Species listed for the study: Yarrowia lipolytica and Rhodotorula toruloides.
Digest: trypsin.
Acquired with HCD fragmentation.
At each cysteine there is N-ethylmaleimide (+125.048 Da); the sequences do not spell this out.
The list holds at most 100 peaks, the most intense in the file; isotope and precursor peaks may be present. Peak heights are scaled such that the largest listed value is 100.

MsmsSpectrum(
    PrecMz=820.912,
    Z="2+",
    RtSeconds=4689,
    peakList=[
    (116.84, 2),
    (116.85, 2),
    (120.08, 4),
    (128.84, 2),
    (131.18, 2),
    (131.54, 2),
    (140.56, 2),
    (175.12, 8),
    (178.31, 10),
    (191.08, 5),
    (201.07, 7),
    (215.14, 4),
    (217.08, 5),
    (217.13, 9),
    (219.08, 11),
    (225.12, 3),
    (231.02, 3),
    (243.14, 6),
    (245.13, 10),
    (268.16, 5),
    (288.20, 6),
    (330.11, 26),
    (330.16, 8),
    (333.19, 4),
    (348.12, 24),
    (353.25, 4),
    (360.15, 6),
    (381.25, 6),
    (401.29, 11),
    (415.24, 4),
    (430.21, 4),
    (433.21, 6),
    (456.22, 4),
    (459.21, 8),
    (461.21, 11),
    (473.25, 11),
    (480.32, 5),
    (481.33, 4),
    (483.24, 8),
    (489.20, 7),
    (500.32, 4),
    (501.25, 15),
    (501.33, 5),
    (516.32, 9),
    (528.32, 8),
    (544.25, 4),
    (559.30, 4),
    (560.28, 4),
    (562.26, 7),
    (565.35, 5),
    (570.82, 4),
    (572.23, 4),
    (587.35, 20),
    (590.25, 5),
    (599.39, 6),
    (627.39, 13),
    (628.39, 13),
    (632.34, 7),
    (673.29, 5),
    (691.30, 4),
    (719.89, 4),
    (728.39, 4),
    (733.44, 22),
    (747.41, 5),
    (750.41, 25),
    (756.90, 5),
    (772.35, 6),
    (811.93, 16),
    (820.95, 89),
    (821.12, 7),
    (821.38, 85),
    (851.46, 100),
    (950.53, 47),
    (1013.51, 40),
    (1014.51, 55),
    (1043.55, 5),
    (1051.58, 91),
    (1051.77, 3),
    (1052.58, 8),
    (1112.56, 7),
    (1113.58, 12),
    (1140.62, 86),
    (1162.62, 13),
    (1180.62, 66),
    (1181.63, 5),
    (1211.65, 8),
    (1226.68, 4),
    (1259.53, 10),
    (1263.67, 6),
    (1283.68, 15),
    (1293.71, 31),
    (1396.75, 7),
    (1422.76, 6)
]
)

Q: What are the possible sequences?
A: MSELETVTYADILR
Conf.: firm, 99%

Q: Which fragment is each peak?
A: y1 (175.12), y2 (288.20), y3 (401.29), y4 (516.32), y5 (587.35), y6 (750.41), y7 (851.46), y8 (950.53), y9 (1051.58), y10 (1180.62), y11 (1293.71), y12 (1422.76), b2 (219.08), b3 (348.12), b4 (461.21), b5 (590.25), b6 (691.30), y10-H2O (1162.62), b2-H2O (201.07), b3-H2O (330.11), b5-H2O (572.23), b6-H2O (673.29), b7-H2O (772.35), a2 (191.08), a4 (433.21), a5 (562.26), int SE (217.08), int SEL (330.16), int SELE (459.21), y9 isotope (1052.58), y10 isotope (1181.63)